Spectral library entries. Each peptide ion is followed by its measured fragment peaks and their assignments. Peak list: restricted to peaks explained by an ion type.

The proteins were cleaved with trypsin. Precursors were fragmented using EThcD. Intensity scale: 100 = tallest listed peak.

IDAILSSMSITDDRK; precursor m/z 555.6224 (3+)
229.118	31	b_2
287.194	43	z_2
402.222	19	z_3
403.229	25	z_3+H
413.239	17	b_4
430.265	15	c_4
517.249	24	z_4
518.255	30	z_4+H
543.349	31	c_5
549.619	18	precursor-H2O+++
549.952	21	precursor-H2O+++ 13C
570.270	15	y_10++
618.297	13	z_5
619.304	29	z_5+H
626.813	57	y_11++
630.381	24	c_6
675.346	40	z_12++
683.357	18	y_12++
710.864	40	z_13++
717.413	70	c_7
718.873	100	y_13++
731.381	18	z_6
768.386	66	c_14++
776.388	23	y_14++
848.454	33	c_8
935.485	19	c_9
949.452	57	z_8
965.471	11	y_8
1036.483	19	z_9
1047.562	15	c_10-H
1048.568	27	c_10
1123.517	31	z_10
1148.609	18	c_11-H
1149.616	72	c_11
1236.597	11	z_11
1237.607	15	z_11+H
1263.635	20	c_12-H
1264.642	52	c_12
1350.687	13	z_12+H
1379.669	55	c_13
1421.729	11	z_13+H
1535.767	50	c_14
Chance of being right: 0.99

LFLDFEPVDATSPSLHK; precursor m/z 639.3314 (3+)
233.164	8	a_2
261.159	32	b_2
284.171	5	y_2
338.182	12	internal SLH
374.243	10	b_3
381.237	19	z_3
390.262	6	c_3-H
489.270	6	b_4
506.297	19	c_4
652.353	15	z_6
653.365	100	c_5
668.371	6	y_6
714.362	11	y_13++
753.400	6	z_7
771.874	38	y_14++
820.408	23	z_15++
824.438	20	z_8
828.417	82	y_15++
893.949	37	c_16++
978.529	25	c_8
1093.555	27	c_9
1164.596	6	c_10
1264.627	100	z_12
1411.696	17	z_13
1412.700	18	z_13+H
1427.714	9	y_13
1432.709	7	b_13
1449.722	9	c_13
1527.729	14	z_14+H
1536.756	35	c_14
1649.842	21	c_15
Chance of being right: 0.99

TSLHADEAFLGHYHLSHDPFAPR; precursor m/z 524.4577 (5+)
456.256	39	c_4
512.255	31	z_9++
520.270	26	y_9++
549.609	28	y_14+++
549.946	40	y_14+++ 13C
580.789	48	z_10++
593.293	78	z_15+++
616.972	64	z_16+++
617.307	99	z_16+++ 13C
659.988	53	z_17+++
662.321	27	z_11++
686.336	39	z_6
722.007	46	z_19+++
727.350	46	y_19+++
730.351	100	c_13++
767.695	53	z_20+++
771.362	72	c_7
798.879	80	c_14++
821.060	94	c_22+++
842.399	78	c_8
989.467	75	c_9
1102.547	26	c_10
Chance of being right: 0.99